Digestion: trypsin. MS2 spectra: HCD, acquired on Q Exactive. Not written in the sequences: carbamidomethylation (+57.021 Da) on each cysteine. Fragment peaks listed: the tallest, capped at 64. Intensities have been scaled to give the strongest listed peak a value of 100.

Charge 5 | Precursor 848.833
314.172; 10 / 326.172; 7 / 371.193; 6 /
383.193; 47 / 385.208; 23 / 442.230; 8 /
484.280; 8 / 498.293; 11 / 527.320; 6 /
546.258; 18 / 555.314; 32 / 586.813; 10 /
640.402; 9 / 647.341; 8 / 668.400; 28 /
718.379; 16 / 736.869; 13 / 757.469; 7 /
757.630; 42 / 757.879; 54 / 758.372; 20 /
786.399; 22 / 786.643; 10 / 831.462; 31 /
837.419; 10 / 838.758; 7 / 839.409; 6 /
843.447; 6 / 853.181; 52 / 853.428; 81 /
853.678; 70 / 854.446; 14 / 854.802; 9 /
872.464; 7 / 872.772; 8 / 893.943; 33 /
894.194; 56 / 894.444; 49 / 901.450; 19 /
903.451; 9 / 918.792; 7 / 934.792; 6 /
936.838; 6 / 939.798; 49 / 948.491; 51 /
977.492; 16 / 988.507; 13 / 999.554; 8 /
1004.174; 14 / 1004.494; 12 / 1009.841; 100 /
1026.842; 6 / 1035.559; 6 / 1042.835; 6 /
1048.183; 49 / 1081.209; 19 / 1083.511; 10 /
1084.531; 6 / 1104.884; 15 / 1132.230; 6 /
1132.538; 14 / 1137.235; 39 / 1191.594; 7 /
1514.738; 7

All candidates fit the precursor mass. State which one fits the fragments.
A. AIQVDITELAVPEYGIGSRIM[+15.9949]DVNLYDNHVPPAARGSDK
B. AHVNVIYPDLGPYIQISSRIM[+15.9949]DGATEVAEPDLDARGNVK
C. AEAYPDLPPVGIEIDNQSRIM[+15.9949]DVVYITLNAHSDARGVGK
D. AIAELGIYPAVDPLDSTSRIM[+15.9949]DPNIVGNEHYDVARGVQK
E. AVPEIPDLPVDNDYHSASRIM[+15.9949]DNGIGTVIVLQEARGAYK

D (AIAELGIYPAVDPLDSTSRIM[+15.9949]DPNIVGNEHYDVARGVQK). The b and y ions that match come to 0 for A, 2 for B, 1 for C, 22 for D and 1 for E.

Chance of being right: 99%
Explained peaks: 314.17 [int IAE] | 326.17 [int DPL] | 371.19 [int AELG] | 383.19 [int PAVD] | 385.21 [b4] | 498.29 [b5] | 527.32 [a6] | 555.31 [b6] | 586.81 [y10²⁺] | 640.40 [a7] | 668.40 [b7] | 736.87 [y13²⁺] | 757.47 [y7] | 786.40 [y14²⁺] | 831.46 [b8] | 838.76 [y22³⁺] | 901.45 [y24³⁺] | 939.80 [y25³⁺] | 948.49 [y17²⁺] | 977.49 [y26³⁺] | 999.55 [b10] | 1009.84 [y27³⁺] | 1035.56 [y9] | 1048.18 [y28³⁺] | 1081.21 [y29³⁺] | 1104.88 [y30³⁺] | 1137.24 [y31³⁺] | 1191.59 [y32³⁺]